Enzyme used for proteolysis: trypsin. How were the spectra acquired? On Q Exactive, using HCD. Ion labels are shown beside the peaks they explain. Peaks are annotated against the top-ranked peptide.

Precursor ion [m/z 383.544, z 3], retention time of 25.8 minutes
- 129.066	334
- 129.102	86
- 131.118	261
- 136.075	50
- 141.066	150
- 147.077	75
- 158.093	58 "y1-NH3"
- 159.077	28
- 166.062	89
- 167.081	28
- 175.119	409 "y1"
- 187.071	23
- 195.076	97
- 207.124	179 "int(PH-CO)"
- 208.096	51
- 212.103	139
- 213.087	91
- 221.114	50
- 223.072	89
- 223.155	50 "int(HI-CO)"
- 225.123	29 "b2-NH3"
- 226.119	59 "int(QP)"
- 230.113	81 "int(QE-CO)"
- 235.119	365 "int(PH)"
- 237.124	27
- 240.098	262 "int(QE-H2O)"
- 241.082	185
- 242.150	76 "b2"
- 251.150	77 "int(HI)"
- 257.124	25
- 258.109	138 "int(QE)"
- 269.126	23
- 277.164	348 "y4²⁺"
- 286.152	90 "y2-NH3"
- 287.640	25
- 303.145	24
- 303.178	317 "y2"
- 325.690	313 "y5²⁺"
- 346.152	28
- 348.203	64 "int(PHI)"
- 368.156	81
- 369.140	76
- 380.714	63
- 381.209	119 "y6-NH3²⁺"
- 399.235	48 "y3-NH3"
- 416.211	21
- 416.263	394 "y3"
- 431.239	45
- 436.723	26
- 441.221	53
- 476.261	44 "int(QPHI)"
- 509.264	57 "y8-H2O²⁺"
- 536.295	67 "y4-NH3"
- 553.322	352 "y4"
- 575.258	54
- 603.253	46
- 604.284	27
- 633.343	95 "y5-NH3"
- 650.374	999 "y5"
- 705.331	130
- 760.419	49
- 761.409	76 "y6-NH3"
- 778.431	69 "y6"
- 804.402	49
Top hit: LQEQPHIQR
How sure: 0.99
Modified residues: none
Elemental formula: C49H81N17O15
Bonds covered: 7 of 8
Observed mass: 1147.610 Da